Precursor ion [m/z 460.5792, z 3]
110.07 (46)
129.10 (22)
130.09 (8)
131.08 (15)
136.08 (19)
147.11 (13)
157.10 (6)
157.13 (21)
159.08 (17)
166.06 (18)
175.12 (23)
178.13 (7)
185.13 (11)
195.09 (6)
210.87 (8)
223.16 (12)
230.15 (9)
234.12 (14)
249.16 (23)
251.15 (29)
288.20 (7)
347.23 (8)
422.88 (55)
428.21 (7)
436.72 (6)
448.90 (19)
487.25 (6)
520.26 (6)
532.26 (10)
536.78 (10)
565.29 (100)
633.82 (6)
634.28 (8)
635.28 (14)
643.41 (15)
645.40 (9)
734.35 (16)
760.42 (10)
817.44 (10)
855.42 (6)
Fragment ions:
175.12  y1+
532.26  y4+
436.72  y7++
487.25  y8++
536.78  y9++
565.29  y10++
633.82  y11++
422.88  y11+++
251.15  b2+
855.42  y7-NH3+
428.21  y7-NH3++
223.16  a2+
110.07  H immonium
Best hit: LHGVTPSRPMER - 99%
Formula: C58H98N20O17S
Precursor error: +1.3 ppm
Cleavages seen: 7 of 11
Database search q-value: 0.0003

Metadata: Sample species: Macrostomum lignano. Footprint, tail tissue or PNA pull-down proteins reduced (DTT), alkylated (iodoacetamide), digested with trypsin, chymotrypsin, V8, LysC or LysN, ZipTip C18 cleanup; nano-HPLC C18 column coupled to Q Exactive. Conditions of this sample: strain: DV1; material: tail tissue; extract: deglycosylated. Cleaved with trypsin. How were the spectra acquired? On Q Exactive, using HCD.